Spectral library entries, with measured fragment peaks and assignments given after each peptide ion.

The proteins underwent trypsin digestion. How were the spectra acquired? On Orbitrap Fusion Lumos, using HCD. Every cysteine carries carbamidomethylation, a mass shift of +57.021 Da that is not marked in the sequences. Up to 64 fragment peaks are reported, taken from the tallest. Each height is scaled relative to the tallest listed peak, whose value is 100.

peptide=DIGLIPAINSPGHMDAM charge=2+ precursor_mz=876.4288
136.08:2%
138.06:2%
141.10:4% internal PA-CO
143.12:5% internal IG-CO
169.10:8% internal PA
171.11:4% internal IG
178.17:2%
201.12:20% a2
204.09:2%
229.12:21% b2
239.18:2%
269.11:2% internal HM
282.18:4% internal IPA
284.20:5% internal IGL
286.14:100% b3
292.14:4% internal PGH
297.18:3%
312.19:4%
354.20:4%
371.23:25% a4
379.17:2% internal SPGH
396.23:2% internal PAIN
399.22:47% b4
423.18:4% internal PGHM
467.29:2%
483.26:3% internal PAINS
484.31:4% a5
493.22:2%
510.21:2%
510.73:3%
512.31:4% b5
538.21:8% internal PGHMD
604.22:7% y5
609.25:6% internal PGHMDA
620.78:4% y12^2
624.26:2%
625.24:2%
661.25:2% y6
696.28:2%
739.28:2%
740.29:3% y7-H2O
746.40:5%
757.37:2%
758.30:39% y7
774.39:11%
810.32:2%
827.32:2% y8-H2O
845.33:13% y8
888.41:2%
905.43:7%
923.41:2%
941.36:2% y9-H2O
942.35:2% y9-NH3
959.37:9% y9
1003.44:2%
1020.46:10%
1063.50:2%
1072.46:6% y10
1091.50:7%
1143.49:4% y11
1222.54:7% y12-H2O
1223.53:8% y12-NH3
1240.55:54% y12
1353.63:4% y13
Estimated confidence: 99%